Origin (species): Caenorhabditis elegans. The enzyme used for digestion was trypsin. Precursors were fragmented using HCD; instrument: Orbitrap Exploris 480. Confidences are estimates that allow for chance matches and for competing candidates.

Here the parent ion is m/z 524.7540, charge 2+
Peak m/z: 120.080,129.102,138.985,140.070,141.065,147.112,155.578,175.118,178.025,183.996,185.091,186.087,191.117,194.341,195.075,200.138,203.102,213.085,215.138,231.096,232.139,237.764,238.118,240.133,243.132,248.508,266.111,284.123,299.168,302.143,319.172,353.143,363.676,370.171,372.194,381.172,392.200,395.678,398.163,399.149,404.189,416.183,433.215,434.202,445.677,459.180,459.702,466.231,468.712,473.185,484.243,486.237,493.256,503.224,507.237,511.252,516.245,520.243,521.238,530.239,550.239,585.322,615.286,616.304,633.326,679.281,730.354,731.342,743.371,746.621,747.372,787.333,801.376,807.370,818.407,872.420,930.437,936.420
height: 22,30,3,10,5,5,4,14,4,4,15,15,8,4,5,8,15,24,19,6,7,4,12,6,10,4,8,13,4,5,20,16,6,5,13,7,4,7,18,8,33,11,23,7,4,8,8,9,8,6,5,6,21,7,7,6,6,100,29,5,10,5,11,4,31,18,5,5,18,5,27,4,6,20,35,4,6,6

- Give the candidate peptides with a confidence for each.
  ETANISNSGR (99%)

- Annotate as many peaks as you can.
  175.118 is y1, 232.139 is y2, 319.172 is y3, 433.215 is y4, 520.243 is y5, 633.326 is y6, 747.372 is y7, 818.407 is y8, 231.096 is b2, 416.183 is b4, 616.304 is b6, 302.143 is y3-NH3, 503.224 is y5-NH3, 730.354 is y7-NH3, 801.376 is y8-NH3, 213.085 is b2-H2O, 284.123 is b3-H2O, 398.163 is b4-H2O, 399.149 is b4-NH3, 511.252 is b5-H2O, 203.102 is a2, 516.245 is precursor-NH3²⁺, 186.087 is int. AN, 299.168 is int. ANI

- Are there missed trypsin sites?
  None.

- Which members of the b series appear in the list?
  b2, b4 and b6.

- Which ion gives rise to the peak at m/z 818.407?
  It is y8 at m/z 818.407: the last 8 residues (ANISNSGR), charge 1+.